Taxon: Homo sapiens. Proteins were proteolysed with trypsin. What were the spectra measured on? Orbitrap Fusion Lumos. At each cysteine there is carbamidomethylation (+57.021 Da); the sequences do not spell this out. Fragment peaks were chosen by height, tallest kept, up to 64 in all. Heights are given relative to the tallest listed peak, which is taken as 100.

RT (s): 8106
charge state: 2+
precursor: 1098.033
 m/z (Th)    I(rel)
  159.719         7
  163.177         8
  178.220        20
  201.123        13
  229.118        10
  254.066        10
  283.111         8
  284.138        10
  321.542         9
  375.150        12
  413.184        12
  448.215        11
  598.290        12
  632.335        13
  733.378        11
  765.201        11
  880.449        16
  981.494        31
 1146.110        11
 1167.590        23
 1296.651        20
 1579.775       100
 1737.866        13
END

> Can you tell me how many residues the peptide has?
Its length is 20 residues.

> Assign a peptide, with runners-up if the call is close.
DLQTGTPWESVTFTALGTDR (0.99)

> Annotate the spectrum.
448.215 [y4], 632.335 [y6 +AL], 733.378 [y7 +T], 880.449 [y8 +F], 981.494 [y9 +T], 1167.590 [y11 +SV], 1296.651 [y12 +E], 1579.775 [y14 +PW], 1737.866 [y16 +GT], 229.118 [b2 +DL], 598.290 [b6-H2O], 201.123 [a2], 284.138 [internal-PW], 413.184 [internal-PWE]

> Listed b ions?
b2.

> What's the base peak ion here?
The ion at m/z 1579.775 is y14, corresponding to the last 14 residues (PWESVTFTALGTDR), charge 1+.